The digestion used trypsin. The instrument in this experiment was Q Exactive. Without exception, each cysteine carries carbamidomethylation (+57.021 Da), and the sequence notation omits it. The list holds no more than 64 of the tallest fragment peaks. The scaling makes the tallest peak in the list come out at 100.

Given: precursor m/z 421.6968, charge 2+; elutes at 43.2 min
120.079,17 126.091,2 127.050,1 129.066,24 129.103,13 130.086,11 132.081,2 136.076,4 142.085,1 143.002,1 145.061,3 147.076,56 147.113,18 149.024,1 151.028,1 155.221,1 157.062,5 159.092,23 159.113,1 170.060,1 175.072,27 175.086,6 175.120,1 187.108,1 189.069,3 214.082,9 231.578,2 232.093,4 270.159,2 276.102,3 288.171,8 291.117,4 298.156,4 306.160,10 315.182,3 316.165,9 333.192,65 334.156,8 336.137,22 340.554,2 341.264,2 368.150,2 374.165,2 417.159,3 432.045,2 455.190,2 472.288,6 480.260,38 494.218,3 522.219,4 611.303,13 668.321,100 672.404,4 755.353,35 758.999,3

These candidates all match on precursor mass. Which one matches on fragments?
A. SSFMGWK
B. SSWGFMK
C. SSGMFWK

Pick C, SSGMFWK. Matching b and y ions: 5 for A, 4 for B and 8 for C.

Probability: 99%
Peak identities:
147.11: y1
333.19: y2
480.26: y3
611.30: y4
668.32: y5
755.35: y6
175.07: b2
232.09: b3
129.10: y1-H2O
130.09: y1-NH3
315.18: y2-H2O
316.17: y2-NH3
157.06: b2-H2O
214.08: b3-H2O
147.08: a2
127.05: int. SG-H2O
145.06: int. SG
189.07: int. GM
276.10: int. SGM
306.16: int. FW-CO
334.16: int. FW
336.14: int. GMF
522.22: int. GMFW
120.08: Imm-F
159.09: Imm-W